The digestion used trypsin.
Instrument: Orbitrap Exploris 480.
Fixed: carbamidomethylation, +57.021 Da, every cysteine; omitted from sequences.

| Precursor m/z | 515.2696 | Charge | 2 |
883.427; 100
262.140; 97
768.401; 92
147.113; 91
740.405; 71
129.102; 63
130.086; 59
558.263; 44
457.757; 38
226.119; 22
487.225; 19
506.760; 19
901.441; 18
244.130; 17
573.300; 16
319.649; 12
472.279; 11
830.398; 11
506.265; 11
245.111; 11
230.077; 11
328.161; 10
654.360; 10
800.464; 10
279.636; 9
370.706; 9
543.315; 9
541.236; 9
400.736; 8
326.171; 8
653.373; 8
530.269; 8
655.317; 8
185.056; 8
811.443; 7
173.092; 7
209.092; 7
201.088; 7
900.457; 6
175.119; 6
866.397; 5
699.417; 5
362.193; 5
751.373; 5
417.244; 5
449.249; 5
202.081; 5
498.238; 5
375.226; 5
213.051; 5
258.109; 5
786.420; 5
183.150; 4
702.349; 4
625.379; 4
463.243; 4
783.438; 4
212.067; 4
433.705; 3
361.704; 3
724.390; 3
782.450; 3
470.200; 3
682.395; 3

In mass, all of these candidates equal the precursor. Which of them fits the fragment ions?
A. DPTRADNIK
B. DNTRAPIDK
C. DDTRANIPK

Select B (DNTRAPIDK).

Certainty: 0.99
Labelled peaks: 883.427 = b8; 262.140 = y2; 768.401 = b7; 147.113 = y1; 740.405 = a7; 129.102 = y1-H2O; 130.086 = y1-NH3; 558.263 = b5; 457.757 = y8^2; 487.225 = b4; 506.760 = precursor-NH3^2; 244.130 = y2-H2O; 319.649 = b6-NH3^2; 472.279 = y4; 506.265 = precursor-H2O^2; 245.111 = y2-NH3; 230.077 = b2; 328.161 = b6^2; 800.464 = y7; 279.636 = b5^2; 543.315 = y5; 541.236 = b5-NH3; 400.736 = y7^2; 326.171 = internal PID; 530.269 = a5; 655.317 = b6; 866.397 = b8-NH3; 699.417 = y6; 751.373 = b7-NH3; 202.081 = a2; 375.226 = y3; 213.051 = b2-NH3; 783.438 = y7-NH3; 212.067 = b2-H2O; 433.705 = b8-NH3^2; 782.450 = y7-H2O; 470.200 = b4-NH3; 682.395 = y6-NH3